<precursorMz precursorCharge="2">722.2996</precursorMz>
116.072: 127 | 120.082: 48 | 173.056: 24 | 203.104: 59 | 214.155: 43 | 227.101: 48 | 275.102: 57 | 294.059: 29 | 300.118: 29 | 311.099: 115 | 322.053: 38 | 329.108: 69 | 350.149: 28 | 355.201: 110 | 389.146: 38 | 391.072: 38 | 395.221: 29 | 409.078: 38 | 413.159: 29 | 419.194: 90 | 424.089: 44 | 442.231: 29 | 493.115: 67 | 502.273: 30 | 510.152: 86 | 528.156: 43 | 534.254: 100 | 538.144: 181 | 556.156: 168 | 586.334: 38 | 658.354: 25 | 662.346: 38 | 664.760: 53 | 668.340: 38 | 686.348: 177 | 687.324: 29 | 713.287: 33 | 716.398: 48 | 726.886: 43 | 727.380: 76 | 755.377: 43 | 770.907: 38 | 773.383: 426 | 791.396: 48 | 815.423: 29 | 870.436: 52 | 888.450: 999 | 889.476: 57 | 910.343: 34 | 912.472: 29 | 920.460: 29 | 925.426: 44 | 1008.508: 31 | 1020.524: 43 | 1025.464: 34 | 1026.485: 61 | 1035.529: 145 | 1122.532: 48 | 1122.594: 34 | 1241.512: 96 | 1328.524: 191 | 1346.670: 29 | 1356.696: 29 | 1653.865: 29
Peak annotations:
116.072 → y1
120.082 → imm F
173.056 → b2
203.104 → y2
227.101 → int PE
294.059 → a3
322.053 → b3
355.201 → int PEK
391.072 → b4-H2O
409.078 → b4
419.194 → y4-H2O
442.231 → int EKPS
502.273 → int FPEK
528.156 → a5
534.254 → y5
538.144 → b5-H2O
556.156 → b5
662.346 → y6
664.760 → b12(2+)
686.348 → int PEKPSF
713.287 → precursor-H2O(2+)
773.383 → y7-H2O
791.396 → y7
870.436 → y8-H2O
888.450 → y8
910.343 → b8
1035.529 → y9
1122.532 → y10
1241.512 → b11
1328.524 → b12
Plausible peptides:
1) DGC(mmts)SFPEKPSFSP, 98%
Mods: methylthio (MMTS) blocking on C3
Formula: C63H90N14O21S2
Monoisotopic mass: 1442.5846 Da
Share of listed intensity explained: 70%
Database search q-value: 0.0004
Observed mass: 1442.585 Da
Stretches of unproven order: D1-G2, P9-F11

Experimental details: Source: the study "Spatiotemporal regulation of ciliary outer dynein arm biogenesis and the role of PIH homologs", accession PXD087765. Derived from Trypanosoma brucei. Conditions of this sample: genotype: PIH1D1 RNAi knockdown. Proteolysis was carried out with trypsin. The mass spectrometer used for acquisition was TripleTOF 5600.